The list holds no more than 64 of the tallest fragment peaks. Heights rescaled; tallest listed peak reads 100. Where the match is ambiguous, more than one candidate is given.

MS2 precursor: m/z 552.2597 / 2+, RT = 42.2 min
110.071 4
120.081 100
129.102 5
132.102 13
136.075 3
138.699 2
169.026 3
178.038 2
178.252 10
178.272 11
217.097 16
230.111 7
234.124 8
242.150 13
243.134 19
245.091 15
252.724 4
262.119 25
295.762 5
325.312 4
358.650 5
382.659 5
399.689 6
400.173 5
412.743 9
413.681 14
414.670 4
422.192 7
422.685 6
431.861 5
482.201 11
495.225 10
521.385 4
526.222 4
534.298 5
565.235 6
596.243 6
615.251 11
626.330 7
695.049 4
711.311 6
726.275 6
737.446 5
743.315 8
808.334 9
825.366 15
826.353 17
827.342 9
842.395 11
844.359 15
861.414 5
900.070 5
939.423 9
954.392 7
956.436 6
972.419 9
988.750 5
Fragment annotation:
ion	m/z
y1 +L	132.102
y5	626.330
y7 +TD	842.395
y8 +N	956.436
b2 +FN	262.119
b5 +TDH	615.251
b6 +Q	743.315
b7 +T	844.359
b7++	422.685
b8 +Q	972.419
y2-H2O	242.150
y2-NH3	243.134
y7-NH3	825.366
y8-NH3	939.423
b2-NH3	245.091
b6-NH3	726.275
b7-H2O	826.353
b7-NH3	827.342
b7-H2O++	413.681
b8-H2O	954.392
a2	234.124
int TDHQ	482.201
imm. H	110.071
imm. F	120.081
Proposed peptide: FNTDHQTQL (high)
Molecular formula: C47H70N14O17
Calculated monoisotopic mass: 1102.5043 Da
Share of listed intensity explained: 65%
Cleavages seen: 7 of 8
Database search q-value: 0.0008
Source protein: DNA repair protein RAD51 homolog 1 (RAD51, Q06609)
Protein's organism: Homo sapiens

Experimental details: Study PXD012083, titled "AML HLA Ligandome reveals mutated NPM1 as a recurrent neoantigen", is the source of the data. Source organism: Homo sapiens. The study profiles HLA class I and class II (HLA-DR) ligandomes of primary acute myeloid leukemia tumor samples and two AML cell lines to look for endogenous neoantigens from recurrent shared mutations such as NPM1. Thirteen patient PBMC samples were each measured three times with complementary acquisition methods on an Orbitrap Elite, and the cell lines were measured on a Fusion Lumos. Sample conditions: clinical group: acute myeloid leukemia; extract: HLA-bound peptides (immunoprecipitation). Was there a digestion step? No, the peptides were measured without protease treatment. Fragmentation: HCD.